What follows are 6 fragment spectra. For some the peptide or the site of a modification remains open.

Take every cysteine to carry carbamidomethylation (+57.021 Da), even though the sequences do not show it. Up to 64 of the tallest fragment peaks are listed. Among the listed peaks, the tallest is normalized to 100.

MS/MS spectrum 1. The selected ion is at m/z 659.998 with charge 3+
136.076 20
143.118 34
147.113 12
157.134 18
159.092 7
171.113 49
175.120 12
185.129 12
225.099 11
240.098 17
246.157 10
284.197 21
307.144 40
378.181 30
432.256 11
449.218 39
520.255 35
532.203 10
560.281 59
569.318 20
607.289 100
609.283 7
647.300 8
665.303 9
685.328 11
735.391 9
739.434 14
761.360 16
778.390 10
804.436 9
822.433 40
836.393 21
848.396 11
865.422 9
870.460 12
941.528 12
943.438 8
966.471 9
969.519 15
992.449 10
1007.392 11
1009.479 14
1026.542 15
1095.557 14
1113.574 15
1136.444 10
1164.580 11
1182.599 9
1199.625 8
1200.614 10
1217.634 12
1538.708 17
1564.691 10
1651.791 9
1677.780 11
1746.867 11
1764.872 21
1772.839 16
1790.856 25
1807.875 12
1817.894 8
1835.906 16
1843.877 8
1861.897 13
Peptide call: VALLSHSNFGSSK[Carbamyl]SAAACK (fairly high, 90%)
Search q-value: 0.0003 | Precursor neutral mass: 1976.972 Da | Order not fixed by the main ion series: V1-A2, L4-F9
Ion assignments:
a2	143.118
y1	147.113
int. AL-CO	157.134
b2	171.113
int. AL	185.129
int. SH	225.099
b3	284.197
y2	307.144
y3	378.181
y4	449.218
y5	520.255
y6	607.289
y7-NH3	761.360
y7	778.390
b8-H2O	804.436
y8-NH3	848.396
y8	865.422
a9	941.528
b9	969.519
y10-NH3	992.449
y10	1009.479
b10	1026.542
b11-H2O	1095.557
b11	1113.574
b12-H2O	1182.599
b12	1200.614
y15-NH3	1564.691
y16-NH3	1677.780
y17-NH3	1790.856
y17	1807.875
y18-NH3	1861.897

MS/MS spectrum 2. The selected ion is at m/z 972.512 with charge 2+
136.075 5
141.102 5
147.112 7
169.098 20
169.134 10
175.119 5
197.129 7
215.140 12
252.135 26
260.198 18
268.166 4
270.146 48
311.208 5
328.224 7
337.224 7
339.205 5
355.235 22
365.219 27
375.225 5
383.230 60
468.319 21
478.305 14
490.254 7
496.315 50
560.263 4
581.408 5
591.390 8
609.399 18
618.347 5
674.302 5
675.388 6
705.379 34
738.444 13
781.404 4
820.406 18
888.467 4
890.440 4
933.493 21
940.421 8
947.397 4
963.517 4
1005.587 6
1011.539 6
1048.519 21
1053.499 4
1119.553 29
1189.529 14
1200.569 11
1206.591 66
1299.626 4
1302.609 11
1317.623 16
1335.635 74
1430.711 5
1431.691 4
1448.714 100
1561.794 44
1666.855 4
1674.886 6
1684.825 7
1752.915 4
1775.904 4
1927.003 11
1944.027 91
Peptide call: PATLLLESADIDSKDDLK (high, 99%)
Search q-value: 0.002 | Precursor neutral mass: 1943.009 Da | Order not fixed by the main ion series: P1-A2
Ion assignments:
a2	141.102
y1	147.112
b2	169.098
int. TL-H2O	197.129
int. TL	215.140
b3-H2O	252.135
y2	260.198
b3	270.146
int. TLL	328.224
a4	355.235
b4-H2O	365.219
y3	375.225
b4	383.230
a5	468.319
b5-H2O	478.305
y4	490.254
b5	496.315
a6	581.408
b6-H2O	591.390
b6	609.399
y5	618.347
y6	705.379
b7	738.444
y14++	781.404
y7	820.406
y16++	888.467
y8	933.493
parent-H2O++	963.517
b10	1011.539
y9	1048.519
y10	1119.553
y11	1206.591
y12-H2O	1317.623
y12	1335.635
y13-H2O	1430.711
y13-NH3	1431.691
y13	1448.714
y14	1561.794
y15	1674.886
b16	1684.825
parent	1944.027

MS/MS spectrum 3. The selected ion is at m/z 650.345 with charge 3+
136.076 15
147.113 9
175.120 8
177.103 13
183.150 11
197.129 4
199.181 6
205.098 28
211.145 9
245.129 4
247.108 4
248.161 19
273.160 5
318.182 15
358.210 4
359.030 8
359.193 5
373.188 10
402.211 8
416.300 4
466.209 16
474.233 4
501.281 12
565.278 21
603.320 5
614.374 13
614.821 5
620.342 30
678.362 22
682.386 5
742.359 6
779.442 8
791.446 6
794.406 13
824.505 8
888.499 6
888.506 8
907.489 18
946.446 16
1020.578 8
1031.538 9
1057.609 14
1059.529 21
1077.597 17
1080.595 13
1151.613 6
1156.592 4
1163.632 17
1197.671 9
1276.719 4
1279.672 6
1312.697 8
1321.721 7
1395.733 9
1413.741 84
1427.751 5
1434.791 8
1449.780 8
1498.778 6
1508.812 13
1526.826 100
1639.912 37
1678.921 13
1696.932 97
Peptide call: LSEFHQFGLPLLVGM[Oxidation]SR at M+2 (high, 99%)
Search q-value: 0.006 | Precursor neutral mass: 1948.013 Da (M+2 peak) | Order not fixed by the main ion series: L1-Q6, F7-G8, M15-S16
Ion assignments:
y1	175.120
y3++	205.098
y4-CH4SO	402.211
y4	466.209
y5-CH4SO	501.281
y5	565.278
y6	678.362
b6	742.359
y7	791.446
y8-CH4SO	824.505
y8	888.499
b8	946.446
a9	1031.538
b9	1059.529
b10	1156.592

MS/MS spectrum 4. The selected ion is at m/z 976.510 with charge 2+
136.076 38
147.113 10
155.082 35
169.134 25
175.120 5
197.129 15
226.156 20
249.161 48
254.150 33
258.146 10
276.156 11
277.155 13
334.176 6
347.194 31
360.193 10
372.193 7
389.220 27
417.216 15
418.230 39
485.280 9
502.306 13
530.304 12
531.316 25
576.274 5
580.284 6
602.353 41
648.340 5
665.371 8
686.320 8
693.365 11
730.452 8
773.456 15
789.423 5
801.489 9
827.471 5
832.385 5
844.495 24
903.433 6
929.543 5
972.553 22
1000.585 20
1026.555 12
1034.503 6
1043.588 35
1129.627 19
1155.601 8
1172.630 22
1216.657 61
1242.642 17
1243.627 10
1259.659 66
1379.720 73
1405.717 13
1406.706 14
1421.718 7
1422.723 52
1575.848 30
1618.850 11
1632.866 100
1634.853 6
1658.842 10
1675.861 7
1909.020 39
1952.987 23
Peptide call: YIGPVYSEAQAK[Carbamyl]ALAAEK (fairly high, 90%)
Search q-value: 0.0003 | Precursor neutral mass: 1951.005 Da | Order not fixed by the main ion series: Y1-I2, P4-V5
Ion assignments:
Imm-Y	136.076
y1	147.113
int. GP	155.082
int. PV-CO	169.134
int. PV	197.129
a2	249.161
int. GPV	254.150
y2-H2O	258.146
y2	276.156
b2	277.155
b3	334.176
y3	347.194
int. PVY	360.193
int. GPVY	417.216
y4	418.230
a5	502.306
b5	530.304
y5	531.316
y6	602.353
a6	665.371
b6	693.365
y7	773.456
y8-NH3	827.471
y8	844.495
y9	972.553
y10-NH3	1026.555
y10	1043.588
y11-NH3	1155.601
y11	1172.630
y12-NH3	1242.642
y12	1259.659
y13-NH3	1405.717
b13	1421.718
y13	1422.723
y15	1618.850
b16-H2O	1658.842
y16	1675.861

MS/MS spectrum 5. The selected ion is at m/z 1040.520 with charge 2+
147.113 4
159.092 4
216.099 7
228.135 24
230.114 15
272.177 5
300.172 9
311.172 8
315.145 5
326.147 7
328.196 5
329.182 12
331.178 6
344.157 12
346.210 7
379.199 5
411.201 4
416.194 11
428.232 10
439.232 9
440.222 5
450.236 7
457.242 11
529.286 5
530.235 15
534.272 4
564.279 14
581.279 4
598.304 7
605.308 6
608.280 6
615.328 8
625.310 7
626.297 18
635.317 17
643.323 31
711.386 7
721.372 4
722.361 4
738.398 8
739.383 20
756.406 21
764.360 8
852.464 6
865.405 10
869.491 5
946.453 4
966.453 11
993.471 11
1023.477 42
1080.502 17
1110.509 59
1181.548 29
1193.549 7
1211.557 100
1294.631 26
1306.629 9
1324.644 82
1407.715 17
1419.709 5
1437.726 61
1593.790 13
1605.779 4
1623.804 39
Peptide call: IWQWKAESGGTITRQM[Dioxidation]R (very low, 20%); else IWQW[Dioxidation]KAESGGTITRQMR (very low, 15%)
Too few site-determining ions to place the modification firmly.
Precursor neutral mass: 2079.025 Da
Ion assignments under the best match:
Imm-W	159.092
a2	272.177
b2	300.172
b3-NH3	411.201
b3	428.232
y11-H2O++	625.310
b13-NH3++	721.372

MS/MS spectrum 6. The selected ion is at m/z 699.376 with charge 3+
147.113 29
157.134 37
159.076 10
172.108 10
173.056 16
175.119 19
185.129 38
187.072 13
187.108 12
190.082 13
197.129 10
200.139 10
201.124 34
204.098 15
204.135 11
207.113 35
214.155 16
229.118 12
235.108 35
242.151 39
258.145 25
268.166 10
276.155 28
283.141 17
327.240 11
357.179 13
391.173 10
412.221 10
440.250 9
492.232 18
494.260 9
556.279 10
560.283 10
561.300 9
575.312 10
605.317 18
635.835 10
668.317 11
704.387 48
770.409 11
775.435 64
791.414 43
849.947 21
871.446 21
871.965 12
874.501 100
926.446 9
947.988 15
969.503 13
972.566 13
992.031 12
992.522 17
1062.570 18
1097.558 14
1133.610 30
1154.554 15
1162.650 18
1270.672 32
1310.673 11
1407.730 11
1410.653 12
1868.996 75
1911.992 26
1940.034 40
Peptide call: not identified
Precursor neutral mass: 2095.106 Da

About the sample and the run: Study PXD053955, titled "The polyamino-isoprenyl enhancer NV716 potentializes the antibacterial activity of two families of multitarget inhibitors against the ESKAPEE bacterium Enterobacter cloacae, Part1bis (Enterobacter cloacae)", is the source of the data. Species: Enterobacter cloacae. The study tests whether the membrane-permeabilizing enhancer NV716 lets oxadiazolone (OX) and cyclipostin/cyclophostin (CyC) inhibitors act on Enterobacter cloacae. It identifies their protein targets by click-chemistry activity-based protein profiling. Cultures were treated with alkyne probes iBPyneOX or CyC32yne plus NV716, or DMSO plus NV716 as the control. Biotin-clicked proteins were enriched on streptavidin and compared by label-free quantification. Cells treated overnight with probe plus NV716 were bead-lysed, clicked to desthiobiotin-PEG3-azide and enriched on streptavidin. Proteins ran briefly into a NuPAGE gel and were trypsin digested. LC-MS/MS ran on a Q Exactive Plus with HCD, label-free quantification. Proteolysis: trypsin. The instrument used was Q Exactive Plus. The software merged each recognised isotope cluster into one peak at charge 1.